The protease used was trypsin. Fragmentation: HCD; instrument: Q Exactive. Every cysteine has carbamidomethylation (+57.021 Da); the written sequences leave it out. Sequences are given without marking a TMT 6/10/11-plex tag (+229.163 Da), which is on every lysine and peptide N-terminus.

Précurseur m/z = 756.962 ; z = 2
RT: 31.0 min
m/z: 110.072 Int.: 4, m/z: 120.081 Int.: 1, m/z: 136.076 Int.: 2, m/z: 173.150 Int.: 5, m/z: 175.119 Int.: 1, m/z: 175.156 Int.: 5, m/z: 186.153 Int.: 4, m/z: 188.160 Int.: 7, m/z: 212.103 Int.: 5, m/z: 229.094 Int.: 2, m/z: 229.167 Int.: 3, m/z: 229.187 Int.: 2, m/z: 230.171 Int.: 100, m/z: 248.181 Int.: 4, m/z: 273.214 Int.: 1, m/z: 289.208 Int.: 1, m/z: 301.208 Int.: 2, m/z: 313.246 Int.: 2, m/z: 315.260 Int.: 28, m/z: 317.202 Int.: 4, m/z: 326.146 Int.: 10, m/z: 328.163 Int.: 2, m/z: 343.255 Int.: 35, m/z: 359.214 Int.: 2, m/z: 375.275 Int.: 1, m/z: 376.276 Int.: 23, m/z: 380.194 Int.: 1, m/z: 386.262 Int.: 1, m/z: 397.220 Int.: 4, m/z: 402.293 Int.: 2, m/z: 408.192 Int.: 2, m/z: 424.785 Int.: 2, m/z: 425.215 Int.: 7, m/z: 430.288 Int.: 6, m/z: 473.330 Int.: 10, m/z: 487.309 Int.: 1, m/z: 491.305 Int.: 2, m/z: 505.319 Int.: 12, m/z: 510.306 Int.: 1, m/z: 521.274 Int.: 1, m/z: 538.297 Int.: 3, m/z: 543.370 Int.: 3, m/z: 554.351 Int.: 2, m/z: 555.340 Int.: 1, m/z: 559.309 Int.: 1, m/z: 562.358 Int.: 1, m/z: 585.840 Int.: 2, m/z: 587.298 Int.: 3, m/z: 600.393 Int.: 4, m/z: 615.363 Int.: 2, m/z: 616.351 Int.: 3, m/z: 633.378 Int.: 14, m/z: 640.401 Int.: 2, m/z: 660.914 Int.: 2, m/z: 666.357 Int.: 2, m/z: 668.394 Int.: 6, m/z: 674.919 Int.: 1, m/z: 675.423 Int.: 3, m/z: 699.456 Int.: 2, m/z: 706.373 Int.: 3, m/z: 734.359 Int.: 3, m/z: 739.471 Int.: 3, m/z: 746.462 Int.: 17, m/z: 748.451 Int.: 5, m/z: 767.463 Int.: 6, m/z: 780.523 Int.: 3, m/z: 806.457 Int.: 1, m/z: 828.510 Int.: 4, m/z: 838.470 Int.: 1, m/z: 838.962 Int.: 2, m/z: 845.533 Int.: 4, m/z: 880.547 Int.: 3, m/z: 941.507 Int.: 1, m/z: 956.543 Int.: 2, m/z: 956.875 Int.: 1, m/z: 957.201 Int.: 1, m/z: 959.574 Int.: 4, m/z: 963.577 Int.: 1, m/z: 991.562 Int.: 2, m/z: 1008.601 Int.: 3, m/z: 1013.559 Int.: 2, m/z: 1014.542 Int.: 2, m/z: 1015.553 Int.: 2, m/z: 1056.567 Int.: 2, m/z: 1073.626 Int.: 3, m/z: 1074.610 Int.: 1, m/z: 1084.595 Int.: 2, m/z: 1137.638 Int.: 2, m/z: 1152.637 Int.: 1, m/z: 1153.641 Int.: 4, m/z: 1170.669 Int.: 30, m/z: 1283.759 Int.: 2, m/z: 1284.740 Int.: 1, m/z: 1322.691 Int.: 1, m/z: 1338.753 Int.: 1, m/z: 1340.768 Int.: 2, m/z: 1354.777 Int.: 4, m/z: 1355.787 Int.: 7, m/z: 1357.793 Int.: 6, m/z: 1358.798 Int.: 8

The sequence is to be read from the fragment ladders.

Precursor: m/z 756.962; charge: 2+; neutral mass: 1511.909 Da.

y series, read from the C-terminus, beginning at water plus a proton (19.018):
y1 376.276: +357.258 = K(+229.16)
y2 505.319: +129.043 = E
y3 633.378: +128.059 = Q
y4 746.462: +113.084 = L/I
y5 845.533: +99.071 = V
y6 959.574: +114.041 = N
y7 1073.626: +114.052 = N
y8 1170.669: +97.043 = P
End of the y ladder to MH+: 342.25 = L/I with the terminal +229.16

From the N-terminus, the b series, with one proton (1.007) as its origin:
b1 343.255: +342.248 = L/I with the terminal +229.16
b3 554.351: +211.096 = perhaps N + P (order unknown)
b4 668.394: +114.043 = N
b5 767.463: +99.069 = V
b6 880.547: +113.084 = L/I
b7 1008.601: +128.054 = Q
b8 1137.638: +129.037 = E
From the last b ion up to MH+ less water: 357.27 = K(+229.16)

Spectrum assigned to LPNNVLQEK (calc. 1511.908 Da). The masses do not tell L from I, so that choice is not read from the ladders.

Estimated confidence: 0.99
Labelled peaks: 230.171 (tag ion), 343.255 (b1), 1170.669 (y8), 315.260 (a1), 376.276 (y1), 746.462 (y4), 633.378 (y3), 505.319 (y2), 326.146 (int. PNN), 425.215 (int. PNNV), 668.394 (b4), 767.463 (b5), 212.103 (int. PN), 748.451 (precursor-NH3^2+), 959.574 (y6), 1153.641 (y8-NH3), 828.510 (y5-NH3), 845.533 (y5), 739.471 (a5), 880.547 (b6), 616.351 (y3-NH3), 1008.601 (b7), 1073.626 (y7), 538.297 (int. PNNVL), 1137.638 (b8), 554.351 (b3), 585.840 (y8^2+), 640.401 (a4), 229.094 (int. NN), 666.357 (int. PNNVLQ), 615.363 (y3-H2O), 328.163 (int. NNV), 487.309 (y2-H2O)